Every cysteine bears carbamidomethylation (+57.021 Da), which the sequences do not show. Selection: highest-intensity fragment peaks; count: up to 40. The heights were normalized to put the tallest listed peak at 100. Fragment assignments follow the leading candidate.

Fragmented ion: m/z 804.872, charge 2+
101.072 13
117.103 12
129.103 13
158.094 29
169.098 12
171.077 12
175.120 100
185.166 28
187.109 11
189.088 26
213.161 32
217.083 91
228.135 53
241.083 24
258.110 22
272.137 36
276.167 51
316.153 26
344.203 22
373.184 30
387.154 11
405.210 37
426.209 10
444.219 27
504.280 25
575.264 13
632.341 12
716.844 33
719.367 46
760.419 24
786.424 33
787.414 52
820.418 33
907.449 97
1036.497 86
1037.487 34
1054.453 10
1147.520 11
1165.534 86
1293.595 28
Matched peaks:
y1 +R: 175.120
y2 +T: 276.167
y3 +E: 405.210
y4 +V: 504.280
y5 +Q: 632.341
y6 +S: 719.367
y7 +T: 820.418
y8 +S: 907.449
y9 +E: 1036.497
y10 +E: 1165.534
y11 +Q: 1293.595
b2 +TD: 217.083
b3 +V: 316.153
y1-NH3: 158.094
y10-H2O: 1147.520
a2: 189.088
int(VQ): 228.135
int(QE): 258.110
int(QEE): 387.154
Q immonium: 101.072
Candidate peptides: {"TDVQEESTSQVETR": "almost certain"}
Mods: none
Chemical formula: C63H105N19O30
Calculated mass: 1607.7275 Da
Explained intensity: 65%
Cleavages seen: 12 of 13
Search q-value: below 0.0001
From protein: AMP-activated protein kinase glycogen-binding domain-containing protein (NCU06247, Q7SBR0)
Protein's organism: Neurospora crassa
Measured neutral mass: 1607.729 Da

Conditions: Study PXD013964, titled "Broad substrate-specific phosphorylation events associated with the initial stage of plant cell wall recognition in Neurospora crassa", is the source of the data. Material from Neurospora crassa was analysed. Experimental condition: strain: FGSC 2489; genotype: wild type; medium: Vogel's salts, pre-grown on 2% sucrose; treatment: cellobiose; dose: 0.5%; time: 2 minute. Protease used: trypsin. Instrument of acquisition: Q Exactive.